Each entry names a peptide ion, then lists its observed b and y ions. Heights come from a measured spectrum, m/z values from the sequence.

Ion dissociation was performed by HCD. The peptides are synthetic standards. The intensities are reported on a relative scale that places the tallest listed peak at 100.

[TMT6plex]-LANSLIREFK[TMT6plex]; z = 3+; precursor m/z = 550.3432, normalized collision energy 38
    728.450 <100> = b5
    615.366 <99> = b4
    652.387 <90> = y3
    653.888 <87> = y9^2
    523.344 <86> = y2
    376.276 <70> = y1
    499.321 <45> = b7^2
    343.254 <44> = b1
    528.334 <38> = b3
    414.291 <23> = b2
    563.843 <19> = b8^2
    841.534 <16> = b6
    618.369 <13> = y8^2
    404.748 <10> = y4^2
    561.348 <9> = y7^2
    637.377 <6> = b9^2
    262.176 <5> = y2^2
    461.290 <5> = y5^2
    517.832 <5> = y6^2

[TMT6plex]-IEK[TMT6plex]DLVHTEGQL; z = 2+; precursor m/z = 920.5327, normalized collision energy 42
    944.582 <100> = b4
    578.871 <76> = b6^2
    647.400 <35> = b7^2
    1057.666 <35> = b5
    472.297 <30> = b2
    343.254 <20> = b1
    1156.734 <20> = b6
    684.331 <13> = y6
    790.956 <9> = b10^2
    829.555 <9> = b3
    697.924 <7> = b8^2
    762.445 <7> = b9^2
    260.160 <2> = y2

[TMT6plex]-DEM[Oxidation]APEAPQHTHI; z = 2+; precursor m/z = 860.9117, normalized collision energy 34
    269.161 <100> = y2
    989.445 <49> = b7
    370.208 <36> = y3
    345.197 <34> = b1
    474.240 <34> = b2
    732.379 <34> = y6
    726.835 <31> = b11^2
    1214.556 <31> = b9
    918.408 <30> = b6
    507.267 <27> = y4
    692.312 <25> = b4
    795.364 <21> = b12^2
    676.311 <20> = b10^2
    621.275 <17> = b3
    803.416 <11> = y7
    1029.511 <8> = y9

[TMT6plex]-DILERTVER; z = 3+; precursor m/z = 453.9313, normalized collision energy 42
    345.197 <100> = b1
    175.119 <93> = y1
    458.281 <81> = b2
    504.278 <32> = y4
    571.365 <25> = b3
    508.298 <24> = y8^2
    403.230 <20> = y3
    304.162 <19> = y2
    330.693 <16> = y5^2
    428.758 <14> = b5^2
    700.408 <11> = b4
    479.282 <7> = b6^2
    593.337 <6> = b8^2
    528.816 <5> = b7^2
    451.756 <4> = y7^2
    395.214 <3> = y6^2

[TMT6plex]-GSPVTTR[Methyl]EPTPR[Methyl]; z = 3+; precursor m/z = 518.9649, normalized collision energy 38
    484.288 <100> = y4
    635.354 <61> = b10^2
    613.330 <57> = y5
    374.224 <46> = b2
    570.345 <41> = b4
    536.303 <38> = b8^2
    189.135 <36> = y1
    671.393 <26> = b5
    286.187 <20> = y2
    591.336 <16> = y10^2
    471.782 <15> = b7^2
    772.440 <13> = b6
    287.192 <8> = b1
    683.880 <8> = b11^2
    387.235 <6> = y3
    442.751 <6> = y7^2
    584.830 <6> = b9^2
    634.852 <6> = y11^2
    242.648 <4> = y4^2
    392.227 <2> = y6^2
    493.275 <2> = y8^2

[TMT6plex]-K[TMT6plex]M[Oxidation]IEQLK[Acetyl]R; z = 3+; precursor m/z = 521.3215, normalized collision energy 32
    175.119 <100> = y1
    609.370 <52> = b6^2
    694.423 <45> = b7^2
    488.799 <41> = b4^2
    552.828 <41> = b5^2
    586.367 <40> = y4
    294.218 <33> = b1^2
    424.277 <22> = b3^2
    715.410 <20> = y5
    367.735 <18> = b2^2
    458.309 <12> = y3
    828.494 <10> = y6
    345.224 <7> = y2
    975.529 <5> = y7